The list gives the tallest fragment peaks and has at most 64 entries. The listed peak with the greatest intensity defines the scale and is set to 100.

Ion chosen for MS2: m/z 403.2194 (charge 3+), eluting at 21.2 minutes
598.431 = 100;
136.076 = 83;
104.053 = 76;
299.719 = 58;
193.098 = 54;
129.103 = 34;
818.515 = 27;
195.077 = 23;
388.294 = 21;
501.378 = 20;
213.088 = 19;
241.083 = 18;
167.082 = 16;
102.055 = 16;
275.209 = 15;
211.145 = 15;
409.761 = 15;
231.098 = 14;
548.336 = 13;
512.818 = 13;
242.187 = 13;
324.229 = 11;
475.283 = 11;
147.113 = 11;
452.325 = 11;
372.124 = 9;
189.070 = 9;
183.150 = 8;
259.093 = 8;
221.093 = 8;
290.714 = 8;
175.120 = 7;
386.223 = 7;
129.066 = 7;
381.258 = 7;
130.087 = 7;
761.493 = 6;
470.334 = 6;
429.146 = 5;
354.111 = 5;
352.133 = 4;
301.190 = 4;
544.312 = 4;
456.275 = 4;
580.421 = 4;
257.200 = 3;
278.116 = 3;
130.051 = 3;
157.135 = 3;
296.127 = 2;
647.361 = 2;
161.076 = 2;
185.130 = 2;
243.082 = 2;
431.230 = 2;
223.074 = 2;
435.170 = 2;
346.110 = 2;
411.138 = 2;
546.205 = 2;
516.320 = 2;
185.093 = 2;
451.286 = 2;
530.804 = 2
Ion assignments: y1 at 147.113; y2 at 275.209; y3 at 388.294; y4 at 501.378; y5 at 598.431; y5(2+) at 299.719; y6 at 761.493; y7 at 818.515; y7(2+) at 409.761; y8(2+) at 475.283; b2 at 259.093; y1-H2O at 129.103; y1-NH3 at 130.087; y2-H2O at 257.200; b2-H2O at 241.083; b3-H2O at 372.124; b4-H2O at 429.146; a1 at 102.055; a2 at 231.098; int(MG-CO) at 161.076; int(PL-CO) at 183.150; int(MG) at 189.070; int(GY-CO) at 193.098; int(PL) at 211.145; int(GY) at 221.093; int(LK) at 242.187; int(PLL) at 324.229; int(MGY) at 352.133; int(GYPL) at 431.230; int(PLLK) at 452.325; imm. M at 104.053; imm. Y at 136.076
Top hit: EEMGYPLLKK (firm, 99%)
PTMs: none | Elemental formula: C55H90N12O16S | Calculated monoisotopic mass: 1206.6318 Da | Precursor error: +3.7 ppm | Cleavages seen: 8 of 9 | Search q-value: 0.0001 | Source protein: Glycine--tRNA ligase alpha subunit (glyQ, A0A1M6A5V3) | Measured neutral mass: 1206.636 Da | Residues the ladder does not order: none

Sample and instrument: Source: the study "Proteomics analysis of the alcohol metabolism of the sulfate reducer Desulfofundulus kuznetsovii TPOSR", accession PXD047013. The sample was taken from Desulfofundulus sp. TPOSR. Peptides were generated by digestion with trypsin. Data were collected with HCD fragmentation on Orbitrap Exploris 480.